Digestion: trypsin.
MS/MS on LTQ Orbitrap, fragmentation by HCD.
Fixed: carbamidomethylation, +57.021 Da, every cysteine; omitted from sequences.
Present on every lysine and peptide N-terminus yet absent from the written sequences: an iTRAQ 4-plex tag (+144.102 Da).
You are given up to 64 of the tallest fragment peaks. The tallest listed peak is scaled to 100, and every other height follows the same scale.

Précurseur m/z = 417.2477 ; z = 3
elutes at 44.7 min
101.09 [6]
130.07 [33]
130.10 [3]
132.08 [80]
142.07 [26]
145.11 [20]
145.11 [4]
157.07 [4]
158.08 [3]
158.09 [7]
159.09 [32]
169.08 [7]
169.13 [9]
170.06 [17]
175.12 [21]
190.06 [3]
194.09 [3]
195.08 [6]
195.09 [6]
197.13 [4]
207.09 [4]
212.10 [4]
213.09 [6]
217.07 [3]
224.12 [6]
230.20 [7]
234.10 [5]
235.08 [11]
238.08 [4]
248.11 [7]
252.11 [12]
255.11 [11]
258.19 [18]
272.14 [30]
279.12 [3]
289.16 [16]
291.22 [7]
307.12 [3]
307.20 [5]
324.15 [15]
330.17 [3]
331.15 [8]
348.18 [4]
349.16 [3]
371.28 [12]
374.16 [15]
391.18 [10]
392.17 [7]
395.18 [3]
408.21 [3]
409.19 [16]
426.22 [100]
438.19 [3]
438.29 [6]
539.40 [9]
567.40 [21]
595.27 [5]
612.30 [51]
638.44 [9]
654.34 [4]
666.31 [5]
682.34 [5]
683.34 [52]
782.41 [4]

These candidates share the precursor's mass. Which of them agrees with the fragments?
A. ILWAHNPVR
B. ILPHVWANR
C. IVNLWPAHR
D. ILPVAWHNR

The answer is D, ILPVAWHNR. The number of matched b and y ions is 3 for A, 5 for B, 2 for C and 10 for D.

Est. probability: 0.99
Ions assigned: 145.11 is tag ion, 158.09 is y1-NH3, 159.09 is imm(W), 169.13 is int(PV-CO), 175.12 is y1, 197.13 is int(PV), 230.20 is a1, 252.11 is int(HN), 258.19 is b1, 272.14 is y2-NH3, 289.16 is y2, 324.15 is int(WH), 371.28 is b2, 395.18 is int(AWH), 408.21 is y3-H2O, 409.19 is y3-NH3, 426.22 is y3, 438.19 is int(WHN), 539.40 is a4, 567.40 is b4, 595.27 is y4-NH3, 612.30 is y4, 638.44 is b5, 666.31 is y5-NH3, 683.34 is y5, 782.41 is y6